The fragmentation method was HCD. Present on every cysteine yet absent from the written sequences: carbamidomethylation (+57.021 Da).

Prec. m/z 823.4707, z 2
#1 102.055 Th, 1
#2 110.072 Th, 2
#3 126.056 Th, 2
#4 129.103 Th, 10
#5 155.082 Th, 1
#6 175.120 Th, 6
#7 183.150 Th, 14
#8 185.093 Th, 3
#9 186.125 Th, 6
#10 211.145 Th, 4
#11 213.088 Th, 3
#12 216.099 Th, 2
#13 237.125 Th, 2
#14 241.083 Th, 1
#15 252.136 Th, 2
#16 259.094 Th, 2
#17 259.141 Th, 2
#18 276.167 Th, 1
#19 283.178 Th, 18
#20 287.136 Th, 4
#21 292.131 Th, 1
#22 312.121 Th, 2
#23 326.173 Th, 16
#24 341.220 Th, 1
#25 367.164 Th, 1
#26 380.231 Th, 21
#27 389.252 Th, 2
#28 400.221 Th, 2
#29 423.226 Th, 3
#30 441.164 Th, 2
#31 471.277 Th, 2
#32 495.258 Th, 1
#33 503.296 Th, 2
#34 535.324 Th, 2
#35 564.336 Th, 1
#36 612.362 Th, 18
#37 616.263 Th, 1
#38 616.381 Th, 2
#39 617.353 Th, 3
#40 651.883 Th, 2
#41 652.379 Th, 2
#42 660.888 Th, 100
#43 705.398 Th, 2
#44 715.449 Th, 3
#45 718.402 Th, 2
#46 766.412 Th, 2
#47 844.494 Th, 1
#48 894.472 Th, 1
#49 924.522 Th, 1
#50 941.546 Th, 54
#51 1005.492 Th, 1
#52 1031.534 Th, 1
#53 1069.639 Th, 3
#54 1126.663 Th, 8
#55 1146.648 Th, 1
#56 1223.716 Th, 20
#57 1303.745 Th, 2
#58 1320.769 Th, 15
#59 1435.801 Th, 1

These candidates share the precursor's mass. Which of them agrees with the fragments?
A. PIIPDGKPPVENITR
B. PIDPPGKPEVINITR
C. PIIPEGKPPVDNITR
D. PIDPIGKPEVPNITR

B. Ion types: b and y; matched: 7 for A, 22 for B, 7 for C and 13 for D.

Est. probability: 0.99
Ions assigned: 660.888 y12++, 941.546 y8+, 380.231 internal PPGK, 1223.716 y11+, 283.178 internal PGK, 612.362 y11++, 326.173 b3+, 1320.769 y12+, 183.150 a2+, 1126.663 y10+, 186.125 internal GK, 175.120 y1+, 211.145 b2+, 715.449 y6+, 423.226 b4+, 185.093 internal DP-CO, 1069.639 y9+, 213.088 internal DP, 471.277 y8++, 705.398 b7+, 616.381 y5+, 503.296 y4+, 652.379 y12-NH3++, 718.402 y13++, 535.324 y9++, 259.141 y2-NH3+, 252.136 internal PPG, 389.252 y3+, 651.883 y12-H2O++, 1303.745 y12-NH3+, 155.082 internal PG, 341.220 internal INI, 276.167 y2+, 844.494 y7+, 367.164 internal DPPG, 1435.801 y13+, 102.055 E immonium, 924.522 y8-NH3+